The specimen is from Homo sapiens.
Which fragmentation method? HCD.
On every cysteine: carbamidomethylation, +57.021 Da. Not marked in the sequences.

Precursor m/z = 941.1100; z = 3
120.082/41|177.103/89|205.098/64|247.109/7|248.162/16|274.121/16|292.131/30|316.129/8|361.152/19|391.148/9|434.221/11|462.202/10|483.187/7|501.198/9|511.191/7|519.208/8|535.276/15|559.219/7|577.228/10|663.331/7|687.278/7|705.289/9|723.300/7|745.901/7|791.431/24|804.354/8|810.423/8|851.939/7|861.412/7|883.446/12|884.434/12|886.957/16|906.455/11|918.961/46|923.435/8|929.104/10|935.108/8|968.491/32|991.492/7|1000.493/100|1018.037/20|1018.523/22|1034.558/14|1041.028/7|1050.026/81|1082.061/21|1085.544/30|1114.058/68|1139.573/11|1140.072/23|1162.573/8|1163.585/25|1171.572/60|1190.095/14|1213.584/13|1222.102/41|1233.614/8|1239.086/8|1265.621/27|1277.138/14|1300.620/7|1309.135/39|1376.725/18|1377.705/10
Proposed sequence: GFSSTDGAVYAM[Oxidation]EINVEKDKQTGETK [0.90]
Elemental formula: C119H189N31O46S; Calculated mass: 2820.3124 Da; Error: -1.5 ppm; Matched intensity: 86%; Order not shown by the fragments: G1-F2, M12-I14, N15-V16, G23-E24, T25-K26
Explained peaks: y2 at 248.162, y4 at 434.221, y5 at 535.276, y6 at 663.331, y7 at 791.431, y8 at 906.455, y9 at 1034.558, y10 at 1163.585, y12 at 1376.725, y15^2 at 883.446, y16^2 at 918.961, y17^2 at 1000.493, y18^2 at 1050.026, y19^2 at 1085.544, y20^2 at 1114.058, y21^2 at 1171.572, y22^2 at 1222.102, y23^2 at 1265.621, y24^2 at 1309.135, b2 at 205.098, b3 at 292.131, b8 at 723.300, y16-64^2 at 886.957, y17-64^2 at 968.491, y17-18^2 at 991.492, y18-18^2 at 1041.028, y20-64^2 at 1082.061, y21-64^2 at 1139.573, y21-18^2 at 1162.573, y22-64^2 at 1190.095, y22-17^2 at 1213.584, y23-64^2 at 1233.614, y24-17^2 at 1300.620, b3-18 at 274.121, b4-18 at 361.152, b5-18 at 462.202, b6-18 at 577.228, b8-18 at 705.289, b9-18 at 804.354, a2 at 177.103, parent-18^3 at 935.108, int. SSTD at 391.148, int. YAM[Oxidation]E at 511.191, F immonium at 120.082, y21-64^2+i at 1140.072